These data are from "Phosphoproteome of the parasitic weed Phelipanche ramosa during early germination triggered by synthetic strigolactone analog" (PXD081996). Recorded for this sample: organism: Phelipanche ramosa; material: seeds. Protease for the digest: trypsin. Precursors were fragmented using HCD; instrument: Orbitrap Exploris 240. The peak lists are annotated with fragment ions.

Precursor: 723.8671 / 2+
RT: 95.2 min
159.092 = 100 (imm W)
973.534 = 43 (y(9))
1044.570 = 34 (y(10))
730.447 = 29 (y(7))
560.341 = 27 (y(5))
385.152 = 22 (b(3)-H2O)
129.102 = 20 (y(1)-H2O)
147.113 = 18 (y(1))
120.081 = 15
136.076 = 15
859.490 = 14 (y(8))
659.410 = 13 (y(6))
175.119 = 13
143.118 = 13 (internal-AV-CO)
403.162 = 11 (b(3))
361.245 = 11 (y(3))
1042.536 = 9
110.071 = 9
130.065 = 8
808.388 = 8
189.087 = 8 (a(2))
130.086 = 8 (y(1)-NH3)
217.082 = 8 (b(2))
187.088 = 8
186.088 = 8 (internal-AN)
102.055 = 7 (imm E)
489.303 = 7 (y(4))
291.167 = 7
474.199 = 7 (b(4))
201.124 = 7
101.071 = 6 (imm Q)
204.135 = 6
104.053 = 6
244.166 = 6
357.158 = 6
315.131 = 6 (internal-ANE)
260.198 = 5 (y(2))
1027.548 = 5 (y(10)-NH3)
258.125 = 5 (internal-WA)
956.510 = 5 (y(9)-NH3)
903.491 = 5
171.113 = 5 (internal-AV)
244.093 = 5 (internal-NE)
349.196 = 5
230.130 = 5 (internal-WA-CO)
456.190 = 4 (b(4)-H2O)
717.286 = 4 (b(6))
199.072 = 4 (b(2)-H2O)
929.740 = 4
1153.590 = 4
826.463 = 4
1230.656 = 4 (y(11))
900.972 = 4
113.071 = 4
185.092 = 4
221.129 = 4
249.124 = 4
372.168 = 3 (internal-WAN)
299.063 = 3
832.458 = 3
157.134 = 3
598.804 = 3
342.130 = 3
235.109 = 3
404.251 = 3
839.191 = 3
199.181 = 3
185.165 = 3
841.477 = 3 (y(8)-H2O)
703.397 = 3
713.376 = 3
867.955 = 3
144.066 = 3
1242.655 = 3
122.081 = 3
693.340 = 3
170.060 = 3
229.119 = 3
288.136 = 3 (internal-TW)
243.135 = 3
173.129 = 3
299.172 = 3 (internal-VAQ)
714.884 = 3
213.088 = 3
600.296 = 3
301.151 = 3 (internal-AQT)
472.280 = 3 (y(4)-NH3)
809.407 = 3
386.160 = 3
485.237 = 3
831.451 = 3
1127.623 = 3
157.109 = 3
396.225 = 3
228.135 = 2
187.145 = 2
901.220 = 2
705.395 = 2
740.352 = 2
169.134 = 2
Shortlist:
1. DTWANEAVAQTIK | 99%
Modified residues: none
Elemental formula: C63H99N17O22
Precursor error: +3.2 ppm
Matched intensity: 65%
Precursor neutral mass: 1445.720 Da